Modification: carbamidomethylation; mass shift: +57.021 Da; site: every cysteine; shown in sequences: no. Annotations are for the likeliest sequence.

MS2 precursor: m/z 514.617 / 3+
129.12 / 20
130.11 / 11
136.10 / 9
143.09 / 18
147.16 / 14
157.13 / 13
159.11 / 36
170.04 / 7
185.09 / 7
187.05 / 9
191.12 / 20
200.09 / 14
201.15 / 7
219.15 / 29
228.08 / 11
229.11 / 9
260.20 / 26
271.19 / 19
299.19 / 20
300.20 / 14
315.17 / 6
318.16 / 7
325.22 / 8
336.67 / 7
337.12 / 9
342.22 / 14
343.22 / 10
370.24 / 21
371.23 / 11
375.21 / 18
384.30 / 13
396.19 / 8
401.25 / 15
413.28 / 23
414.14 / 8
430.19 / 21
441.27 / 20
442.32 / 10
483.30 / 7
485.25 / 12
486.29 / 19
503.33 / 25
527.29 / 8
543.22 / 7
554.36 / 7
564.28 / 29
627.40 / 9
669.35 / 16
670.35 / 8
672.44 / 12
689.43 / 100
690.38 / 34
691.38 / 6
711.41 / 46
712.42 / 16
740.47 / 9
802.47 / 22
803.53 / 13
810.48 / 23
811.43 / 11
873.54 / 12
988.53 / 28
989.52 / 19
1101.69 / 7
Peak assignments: 147.16 = y1 +K, 260.20 = y2 +L, 375.21 = y3 +D, 503.33 = y4 +Q, 689.43 = y5 +W, 802.47 = y6 +I, 873.54 = y7 +A, 988.53 = y8 +D, 1101.69 = y9 +I, 143.09 = b2 +AA, 200.09 = b3 +G, 299.19 = b4 +V, 370.24 = b5 +A, 441.27 = b6 +A, 554.36 = b7 +I, 669.35 = b8 +D, 740.47 = b9 +A, 129.12 = y1-H2O, 485.25 = y4-H2O, 271.19 = a4, 342.22 = a5, 413.28 = a6, 159.11 = imm W, 670.35 = b8 isotope, 690.38 = y5 isotope, 803.53 = y6 isotope, 989.52 = y8 isotope
Putative peptide: AAGVAAIDAIWQDLK
Certainty: 99%
Alternatives: -
Theoretical neutral mass: 1540.8249 Da
Share of listed intensity explained: 55%
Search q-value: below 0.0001
Organism: Nitrosopumilus maritimus
Order not fixed by the main ion series: none

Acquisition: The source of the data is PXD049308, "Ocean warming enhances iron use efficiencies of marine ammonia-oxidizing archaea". Organism(s): Nitrosopumilus maritimus SCM1. Sample details: strain: SCM1; material: whole cells; medium: trace metal clean medium with 1 mM ammonia. Protein digestion was performed with trypsin. The measurements were made on Orbitrap Fusion. The fragment scans are low resolution (about ±0.5 m/z).